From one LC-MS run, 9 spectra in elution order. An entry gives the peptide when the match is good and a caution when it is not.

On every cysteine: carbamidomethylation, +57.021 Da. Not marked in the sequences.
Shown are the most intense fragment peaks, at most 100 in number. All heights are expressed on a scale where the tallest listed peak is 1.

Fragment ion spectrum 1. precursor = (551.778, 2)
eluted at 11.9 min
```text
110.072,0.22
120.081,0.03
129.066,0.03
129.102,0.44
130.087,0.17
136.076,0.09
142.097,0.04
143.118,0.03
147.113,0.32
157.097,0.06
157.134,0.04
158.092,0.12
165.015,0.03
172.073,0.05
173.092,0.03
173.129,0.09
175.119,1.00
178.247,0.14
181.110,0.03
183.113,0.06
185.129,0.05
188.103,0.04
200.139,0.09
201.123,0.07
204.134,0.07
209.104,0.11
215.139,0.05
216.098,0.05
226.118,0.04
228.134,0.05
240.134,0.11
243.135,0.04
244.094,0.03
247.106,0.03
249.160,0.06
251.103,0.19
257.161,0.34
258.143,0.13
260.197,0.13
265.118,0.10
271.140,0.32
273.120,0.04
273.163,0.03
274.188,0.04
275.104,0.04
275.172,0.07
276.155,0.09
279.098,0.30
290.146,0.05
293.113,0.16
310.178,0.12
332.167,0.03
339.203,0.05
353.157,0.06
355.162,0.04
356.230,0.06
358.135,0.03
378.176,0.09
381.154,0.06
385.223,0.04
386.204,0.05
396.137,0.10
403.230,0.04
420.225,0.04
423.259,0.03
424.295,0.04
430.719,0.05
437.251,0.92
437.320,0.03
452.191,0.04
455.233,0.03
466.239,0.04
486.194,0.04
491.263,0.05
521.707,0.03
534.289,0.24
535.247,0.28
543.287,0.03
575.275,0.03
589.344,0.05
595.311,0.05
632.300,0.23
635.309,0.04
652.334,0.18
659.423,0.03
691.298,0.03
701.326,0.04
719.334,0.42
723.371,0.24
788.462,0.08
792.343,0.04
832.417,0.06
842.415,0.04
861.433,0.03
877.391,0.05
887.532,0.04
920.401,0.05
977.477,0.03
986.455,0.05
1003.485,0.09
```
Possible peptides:
- VGNLSGGN[+0.9840]QQK, probability 0.95
Modifications: deamidation on N8; Chemical formula: C44H75N15O18
Peaks accounted for:
- 147.113: y1
- 275.172: y2
- 403.230: y3
- 575.275: y5
- 632.300: y6
- 719.334: y7
- 832.417: y8
- 1003.485: y10
- 157.097: b2
- 271.140: b3
- 130.087: y1-NH3
- 257.161: y2-H2O
- 258.143: y2-NH3
- 386.204: y3-NH3
- 701.326: y7-H2O
- 986.455: y10-NH3
- 129.102: a2
- 358.135: GGN[+0.9840]Q internal

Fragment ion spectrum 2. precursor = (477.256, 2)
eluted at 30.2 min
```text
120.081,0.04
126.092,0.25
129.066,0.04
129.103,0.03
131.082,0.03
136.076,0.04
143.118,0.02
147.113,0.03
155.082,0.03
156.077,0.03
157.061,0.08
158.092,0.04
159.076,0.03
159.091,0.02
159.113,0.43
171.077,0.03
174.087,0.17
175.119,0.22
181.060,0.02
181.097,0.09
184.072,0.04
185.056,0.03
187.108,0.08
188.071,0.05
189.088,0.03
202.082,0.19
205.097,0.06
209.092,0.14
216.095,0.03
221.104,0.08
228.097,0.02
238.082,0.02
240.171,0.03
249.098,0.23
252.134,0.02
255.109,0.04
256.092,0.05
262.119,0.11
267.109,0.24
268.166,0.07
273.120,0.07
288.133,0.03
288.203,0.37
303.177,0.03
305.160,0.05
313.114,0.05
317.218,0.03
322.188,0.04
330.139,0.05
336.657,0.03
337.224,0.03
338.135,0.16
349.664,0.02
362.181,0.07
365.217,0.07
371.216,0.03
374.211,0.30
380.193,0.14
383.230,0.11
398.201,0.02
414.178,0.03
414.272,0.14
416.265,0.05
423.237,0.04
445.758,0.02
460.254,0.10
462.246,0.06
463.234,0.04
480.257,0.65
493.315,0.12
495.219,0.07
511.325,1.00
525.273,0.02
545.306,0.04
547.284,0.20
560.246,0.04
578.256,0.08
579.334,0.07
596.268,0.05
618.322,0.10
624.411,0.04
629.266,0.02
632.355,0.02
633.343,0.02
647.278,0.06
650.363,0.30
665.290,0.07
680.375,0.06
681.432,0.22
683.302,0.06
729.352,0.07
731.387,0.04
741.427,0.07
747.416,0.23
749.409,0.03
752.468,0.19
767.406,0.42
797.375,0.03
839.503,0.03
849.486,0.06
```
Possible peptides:
- SVSTYLQR, probability 0.90
Modifications: none; Chemical formula: C41H68N12O14
Peaks accounted for:
- 175.119: y1
- 303.177: y2
- 416.265: y3
- 579.334: y4
- 680.375: y5
- 767.406: y6
- 187.108: b2
- 158.092: y1-NH3
- 159.113: a2
- 136.076: imm(Y)

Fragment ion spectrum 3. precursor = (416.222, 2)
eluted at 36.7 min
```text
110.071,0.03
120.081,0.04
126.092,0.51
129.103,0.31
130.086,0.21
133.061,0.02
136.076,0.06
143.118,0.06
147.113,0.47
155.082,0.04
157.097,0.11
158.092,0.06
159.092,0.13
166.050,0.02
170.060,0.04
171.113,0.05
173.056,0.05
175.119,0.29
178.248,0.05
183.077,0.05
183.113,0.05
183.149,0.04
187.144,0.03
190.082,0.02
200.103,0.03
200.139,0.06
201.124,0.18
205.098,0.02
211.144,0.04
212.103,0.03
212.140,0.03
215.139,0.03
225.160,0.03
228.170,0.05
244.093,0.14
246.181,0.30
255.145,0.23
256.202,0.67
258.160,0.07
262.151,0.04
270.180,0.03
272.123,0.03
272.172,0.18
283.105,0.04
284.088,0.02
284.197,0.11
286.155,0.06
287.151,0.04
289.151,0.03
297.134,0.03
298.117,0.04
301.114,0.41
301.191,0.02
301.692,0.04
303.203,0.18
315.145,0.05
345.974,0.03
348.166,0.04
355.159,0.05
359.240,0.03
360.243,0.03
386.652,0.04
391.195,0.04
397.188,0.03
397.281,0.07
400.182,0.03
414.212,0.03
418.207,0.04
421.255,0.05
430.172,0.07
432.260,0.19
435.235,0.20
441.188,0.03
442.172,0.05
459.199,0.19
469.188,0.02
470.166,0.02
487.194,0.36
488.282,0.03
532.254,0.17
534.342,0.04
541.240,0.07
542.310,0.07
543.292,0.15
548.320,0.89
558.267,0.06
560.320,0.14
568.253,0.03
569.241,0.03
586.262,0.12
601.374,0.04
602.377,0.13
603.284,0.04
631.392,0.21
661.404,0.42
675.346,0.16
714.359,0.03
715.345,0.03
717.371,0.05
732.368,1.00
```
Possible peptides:
- VGDQWVK, probability 0.99
Modifications: none; Chemical formula: C38H58N10O11; Protein: D-xylose-binding periplasmic protein (Moth_2022, Q2RGX1); Protein's organism: Moorella thermoacetica
Peaks accounted for:
- 147.113: y1
- 246.181: y2
- 432.260: y3
- 560.320: y4
- 675.346: y5
- 732.368: y6
- 157.097: b2
- 272.123: b3
- 400.182: b4
- 586.262: b5
- 130.086: y1-NH3
- 228.170: y2-H2O
- 542.310: y4-H2O
- 543.292: y4-NH3
- 714.359: y6-H2O
- 715.345: y6-NH3
- 568.253: b5-H2O
- 569.241: b5-NH3
- 129.103: a2
- 558.267: a5
- 301.114: GDQ internal
- 414.212: QWV internal
- 430.172: DQW internal
- 487.194: GDQW internal
- 159.092: imm(W)

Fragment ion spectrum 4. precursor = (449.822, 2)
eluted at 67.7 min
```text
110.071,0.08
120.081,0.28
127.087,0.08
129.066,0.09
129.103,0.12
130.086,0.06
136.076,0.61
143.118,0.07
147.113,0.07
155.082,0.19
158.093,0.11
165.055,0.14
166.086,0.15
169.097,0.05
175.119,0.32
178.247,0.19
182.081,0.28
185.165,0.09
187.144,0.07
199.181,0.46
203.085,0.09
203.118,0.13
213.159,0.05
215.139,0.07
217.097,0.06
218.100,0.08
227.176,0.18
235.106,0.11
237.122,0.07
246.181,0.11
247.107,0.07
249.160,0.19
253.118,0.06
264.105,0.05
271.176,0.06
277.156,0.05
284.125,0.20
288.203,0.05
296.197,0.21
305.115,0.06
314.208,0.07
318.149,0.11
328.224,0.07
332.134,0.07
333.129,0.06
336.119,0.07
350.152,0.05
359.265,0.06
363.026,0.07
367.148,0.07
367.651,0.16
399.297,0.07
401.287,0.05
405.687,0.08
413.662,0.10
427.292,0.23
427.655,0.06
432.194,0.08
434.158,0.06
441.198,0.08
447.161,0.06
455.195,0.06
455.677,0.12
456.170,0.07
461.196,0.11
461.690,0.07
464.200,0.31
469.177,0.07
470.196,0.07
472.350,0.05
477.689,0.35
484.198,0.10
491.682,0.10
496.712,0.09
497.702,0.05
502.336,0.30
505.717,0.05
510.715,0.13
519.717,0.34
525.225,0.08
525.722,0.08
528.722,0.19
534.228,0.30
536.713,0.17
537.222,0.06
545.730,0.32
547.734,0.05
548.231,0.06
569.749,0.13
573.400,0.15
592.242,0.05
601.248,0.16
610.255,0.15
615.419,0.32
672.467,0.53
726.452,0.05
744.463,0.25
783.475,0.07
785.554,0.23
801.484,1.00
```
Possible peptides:
- ILVTLIVK, probability 0.99
Modifications: none; Chemical formula: C44H83N9O10
Peaks accounted for:
- 147.113: y1
- 246.181: y2
- 359.265: y3
- 472.350: y4
- 573.400: y5
- 672.467: y6
- 785.554: y7
- 227.176: b2
- 427.292: b4
- 129.103: y1-H2O
- 130.086: y1-NH3
- 328.224: y6-NH3++
- 199.181: a2
- 399.297: a4

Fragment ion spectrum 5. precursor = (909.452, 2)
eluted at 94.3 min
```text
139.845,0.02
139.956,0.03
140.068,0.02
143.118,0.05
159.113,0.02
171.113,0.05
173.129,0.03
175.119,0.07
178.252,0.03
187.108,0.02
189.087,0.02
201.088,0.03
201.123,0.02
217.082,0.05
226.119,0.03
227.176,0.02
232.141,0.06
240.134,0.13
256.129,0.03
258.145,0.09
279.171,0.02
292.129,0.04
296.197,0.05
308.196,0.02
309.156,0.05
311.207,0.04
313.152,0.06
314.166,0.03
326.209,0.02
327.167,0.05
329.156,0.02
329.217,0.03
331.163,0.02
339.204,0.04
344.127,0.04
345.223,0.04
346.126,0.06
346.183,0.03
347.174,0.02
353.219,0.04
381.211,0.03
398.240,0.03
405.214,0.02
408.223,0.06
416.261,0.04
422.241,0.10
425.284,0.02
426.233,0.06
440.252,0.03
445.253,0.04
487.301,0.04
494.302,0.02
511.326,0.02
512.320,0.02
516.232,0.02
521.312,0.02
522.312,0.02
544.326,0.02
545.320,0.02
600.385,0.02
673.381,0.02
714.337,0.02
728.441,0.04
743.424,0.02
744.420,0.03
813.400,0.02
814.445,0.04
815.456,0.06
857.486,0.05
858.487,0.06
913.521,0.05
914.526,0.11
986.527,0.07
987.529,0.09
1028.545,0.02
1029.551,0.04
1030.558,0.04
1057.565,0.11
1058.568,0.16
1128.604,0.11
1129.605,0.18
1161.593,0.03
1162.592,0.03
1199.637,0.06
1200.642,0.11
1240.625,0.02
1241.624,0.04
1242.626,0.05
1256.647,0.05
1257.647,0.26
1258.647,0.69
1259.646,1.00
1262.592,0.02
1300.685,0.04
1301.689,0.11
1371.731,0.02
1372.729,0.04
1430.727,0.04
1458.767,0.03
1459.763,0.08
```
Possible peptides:
- GISEETAAAEEQLAAAVR picked at isotope +2, probability 0.90
Modifications: none; Chemical formula: C75H126N22O30
Peaks accounted for:
- 175.119: y1
- 345.223: y3
- 416.261: y4
- 487.301: y5
- 600.385: y6
- 728.441: y7
- 857.486: y8
- 986.527: y9
- 1057.565: y10
- 1128.604: y11
- 1199.637: y12
- 1300.685: y13
- 171.113: b2
- 258.145: b3
- 516.232: b5
- 240.134: b3-H2O
- 143.118: a2
- 858.487: y8 iso1
- 987.529: y9 iso1
- 1058.568: y10 iso1
- 1129.605: y11 iso1
- 1200.642: y12 iso1
- 1301.689: y13 iso1

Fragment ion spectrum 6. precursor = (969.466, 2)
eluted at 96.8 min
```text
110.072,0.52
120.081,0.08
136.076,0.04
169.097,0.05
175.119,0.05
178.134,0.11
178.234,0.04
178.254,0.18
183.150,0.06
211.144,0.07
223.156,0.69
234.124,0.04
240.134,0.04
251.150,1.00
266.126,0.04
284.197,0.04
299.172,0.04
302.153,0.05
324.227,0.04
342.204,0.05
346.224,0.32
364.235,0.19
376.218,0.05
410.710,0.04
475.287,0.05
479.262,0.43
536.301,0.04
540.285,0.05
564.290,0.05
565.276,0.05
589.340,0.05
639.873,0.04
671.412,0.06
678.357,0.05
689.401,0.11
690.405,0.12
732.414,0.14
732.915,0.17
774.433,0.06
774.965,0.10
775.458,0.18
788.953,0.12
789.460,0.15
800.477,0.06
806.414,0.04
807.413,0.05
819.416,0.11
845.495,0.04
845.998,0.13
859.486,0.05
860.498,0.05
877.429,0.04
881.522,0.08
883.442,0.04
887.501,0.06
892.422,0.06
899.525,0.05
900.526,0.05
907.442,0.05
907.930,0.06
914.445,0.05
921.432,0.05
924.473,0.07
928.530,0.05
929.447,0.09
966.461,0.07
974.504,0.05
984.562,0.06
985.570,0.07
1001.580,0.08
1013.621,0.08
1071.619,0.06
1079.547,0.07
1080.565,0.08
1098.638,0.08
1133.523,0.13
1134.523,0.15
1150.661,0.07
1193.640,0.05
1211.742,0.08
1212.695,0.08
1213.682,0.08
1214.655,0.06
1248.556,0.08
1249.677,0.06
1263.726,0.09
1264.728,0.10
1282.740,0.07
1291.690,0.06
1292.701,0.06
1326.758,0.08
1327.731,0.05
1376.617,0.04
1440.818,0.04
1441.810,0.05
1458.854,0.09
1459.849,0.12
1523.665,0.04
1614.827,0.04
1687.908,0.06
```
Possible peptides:
- IGMLFQN[+0.9840]PDDQIFNER, probability 0.70
- IGMLFQNPDDQIFNER picked at isotope +1, probability 0.05
Either deamidation, or the instrument picked a heavier isotope.
Peaks accounted for for the leading candidate:
- 175.119: y1
- 565.276: y4
- 678.357: y5
- 806.414: y6
- 921.432: y7
- 1133.523: y9
- 1248.556: y10
- 1376.617: y11
- 1523.665: y12
- 302.153: b3
- 120.081: imm(F)
- 1134.523: y9 iso1

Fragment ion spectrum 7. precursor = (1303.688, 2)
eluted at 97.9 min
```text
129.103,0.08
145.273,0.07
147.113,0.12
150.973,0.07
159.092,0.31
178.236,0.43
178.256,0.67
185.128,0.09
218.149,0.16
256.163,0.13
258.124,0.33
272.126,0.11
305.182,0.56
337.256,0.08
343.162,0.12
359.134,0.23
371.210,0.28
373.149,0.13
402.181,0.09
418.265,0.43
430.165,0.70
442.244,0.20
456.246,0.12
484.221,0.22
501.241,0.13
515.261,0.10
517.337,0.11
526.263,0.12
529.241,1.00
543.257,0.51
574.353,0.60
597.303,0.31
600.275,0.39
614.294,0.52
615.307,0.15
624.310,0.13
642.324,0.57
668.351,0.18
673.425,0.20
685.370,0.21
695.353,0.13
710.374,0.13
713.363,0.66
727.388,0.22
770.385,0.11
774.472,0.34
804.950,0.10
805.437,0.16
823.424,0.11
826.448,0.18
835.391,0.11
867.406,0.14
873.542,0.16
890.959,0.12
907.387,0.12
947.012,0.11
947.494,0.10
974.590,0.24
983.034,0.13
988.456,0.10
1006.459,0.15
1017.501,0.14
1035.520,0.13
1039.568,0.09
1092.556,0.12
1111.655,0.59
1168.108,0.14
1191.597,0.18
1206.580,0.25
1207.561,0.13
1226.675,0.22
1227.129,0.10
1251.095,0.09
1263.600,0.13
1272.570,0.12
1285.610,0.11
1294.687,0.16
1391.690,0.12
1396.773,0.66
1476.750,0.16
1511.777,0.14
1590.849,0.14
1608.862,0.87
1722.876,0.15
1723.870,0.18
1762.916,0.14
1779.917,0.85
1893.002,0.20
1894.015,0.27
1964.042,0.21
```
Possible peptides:
- VGDWAIAIGNPDGLDHTVTVGVISAK picked at isotope +1, probability 0.98
Modifications: none; Chemical formula: C116H185N31O37
Peaks accounted for:
- 147.113: y1
- 218.149: y2
- 305.182: y3
- 418.265: y4
- 517.337: y5
- 574.353: y6
- 673.425: y7
- 774.472: y8
- 873.542: y9
- 974.590: y10
- 1111.655: y11
- 1226.675: y12
- 1396.773: y14
- 1608.862: y16
- 1779.917: y18
- 1893.002: y19
- 947.012: y19++
- 1964.042: y20
- 272.126: b3
- 529.241: b5
- 642.324: b6
- 713.363: b7
- 826.448: b8
- 1590.849: y16-H2O
- 1762.916: y18-NH3
- 624.310: b6-H2O
- 695.353: b7-H2O
- 129.103: a2
- 685.370: a7
- 1294.687: precursor-NH3++
- 185.128: AI internal
- 256.163: AIA internal
- 258.124: WA internal
- 359.134: GDW internal
- 371.210: WAI internal
- 373.149: DWA internal
- 442.244: WAIA internal
- 159.092: imm(W)
- 1894.015: y19 iso1

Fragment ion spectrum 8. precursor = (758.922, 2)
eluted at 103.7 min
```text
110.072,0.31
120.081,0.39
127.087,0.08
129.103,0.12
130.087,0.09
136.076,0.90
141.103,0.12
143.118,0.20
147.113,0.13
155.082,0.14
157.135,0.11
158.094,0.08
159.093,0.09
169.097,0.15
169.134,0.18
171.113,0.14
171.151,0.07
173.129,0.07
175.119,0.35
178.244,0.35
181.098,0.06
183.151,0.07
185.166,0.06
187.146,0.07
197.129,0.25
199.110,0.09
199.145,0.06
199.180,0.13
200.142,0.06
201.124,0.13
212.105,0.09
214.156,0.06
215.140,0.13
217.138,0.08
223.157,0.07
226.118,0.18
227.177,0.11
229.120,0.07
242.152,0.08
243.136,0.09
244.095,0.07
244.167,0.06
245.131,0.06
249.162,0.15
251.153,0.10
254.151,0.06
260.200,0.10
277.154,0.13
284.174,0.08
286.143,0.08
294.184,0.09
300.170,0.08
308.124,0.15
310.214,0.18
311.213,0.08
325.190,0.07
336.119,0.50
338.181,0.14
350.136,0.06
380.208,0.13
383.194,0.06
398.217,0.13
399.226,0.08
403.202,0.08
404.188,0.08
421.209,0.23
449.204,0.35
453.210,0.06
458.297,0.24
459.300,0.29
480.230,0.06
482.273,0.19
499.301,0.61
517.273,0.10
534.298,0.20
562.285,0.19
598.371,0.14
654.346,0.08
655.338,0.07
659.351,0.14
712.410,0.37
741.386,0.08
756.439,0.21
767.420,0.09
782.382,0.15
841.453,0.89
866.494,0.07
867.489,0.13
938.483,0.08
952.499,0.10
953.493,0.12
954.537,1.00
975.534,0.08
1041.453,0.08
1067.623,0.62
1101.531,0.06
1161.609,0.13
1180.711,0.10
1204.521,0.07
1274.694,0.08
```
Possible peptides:
- N[+0.9840]GYLLIENVPNIR picked at isotope +1, probability 0.90
Modifications: deamidation on N1; Chemical formula: C68H110N18O21
Peaks accounted for:
- 175.119: y1
- 499.301: y4
- 598.371: y5
- 712.410: y6
- 841.453: y7
- 954.537: y8
- 1067.623: y9
- 1180.711: y10
- 336.119: b3
- 449.204: b4
- 562.285: b5
- 158.094: y1-NH3
- 482.273: y4-NH3
- 308.124: a3
- 421.209: a4
- 325.190: PNI internal
- 136.076: imm(Y)

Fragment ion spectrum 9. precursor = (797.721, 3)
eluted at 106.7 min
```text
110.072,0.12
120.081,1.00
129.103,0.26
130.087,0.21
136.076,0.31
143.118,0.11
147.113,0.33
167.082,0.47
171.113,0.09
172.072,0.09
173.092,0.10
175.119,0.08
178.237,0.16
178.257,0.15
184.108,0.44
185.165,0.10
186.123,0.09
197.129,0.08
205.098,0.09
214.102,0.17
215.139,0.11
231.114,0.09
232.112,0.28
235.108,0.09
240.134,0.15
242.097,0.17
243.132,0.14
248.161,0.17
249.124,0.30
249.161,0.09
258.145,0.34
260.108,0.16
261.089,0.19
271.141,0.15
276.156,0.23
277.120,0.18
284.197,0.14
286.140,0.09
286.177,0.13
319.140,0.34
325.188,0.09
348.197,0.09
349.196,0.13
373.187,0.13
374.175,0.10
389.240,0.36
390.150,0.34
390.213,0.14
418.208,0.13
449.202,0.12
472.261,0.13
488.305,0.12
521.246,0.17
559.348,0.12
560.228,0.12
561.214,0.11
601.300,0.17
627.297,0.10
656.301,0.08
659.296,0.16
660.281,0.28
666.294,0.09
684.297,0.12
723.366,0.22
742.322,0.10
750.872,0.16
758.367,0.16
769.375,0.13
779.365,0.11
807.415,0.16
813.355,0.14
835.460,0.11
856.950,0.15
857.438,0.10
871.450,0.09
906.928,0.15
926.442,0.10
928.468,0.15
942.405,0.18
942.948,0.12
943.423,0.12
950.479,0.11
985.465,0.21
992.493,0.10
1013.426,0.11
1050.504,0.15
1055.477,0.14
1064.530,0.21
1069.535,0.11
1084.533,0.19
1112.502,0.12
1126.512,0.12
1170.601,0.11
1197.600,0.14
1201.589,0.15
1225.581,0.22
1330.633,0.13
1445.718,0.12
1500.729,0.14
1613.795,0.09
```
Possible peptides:
- EFMELFFPAAHTLIDYTDTK picked at isotope +2, probability 0.90
Modifications: none; Chemical formula: C112H161N23O33S; Protein: Transposase (Moth_0681, Q2RKN5); Protein's organism: Moorella thermoacetica
Peaks accounted for:
- 147.113: y1
- 248.161: y2
- 627.297: y5
- 742.322: y6
- 1069.535: y9
- 1445.718: y13
- 723.366: y13++
- 277.120: b2
- 1112.502: b9
- 129.103: y1-H2O
- 130.087: y1-NH3
- 173.092: y3-H2O++
- 950.479: y8-H2O
- 390.150: b3-H2O
- 249.124: a2
- 240.134: PAA internal
- 374.175: MEL internal
- 110.072: imm(H)
- 120.081: imm(F)
- 136.076: imm(Y)

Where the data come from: Biological source: Moorella thermoacetica ATCC 39073. Sample details: strain: ATCC 39073. Protease used: trypsin. Mass spectrometer: Orbitrap Fusion Lumos. Fragmentation method: HCD.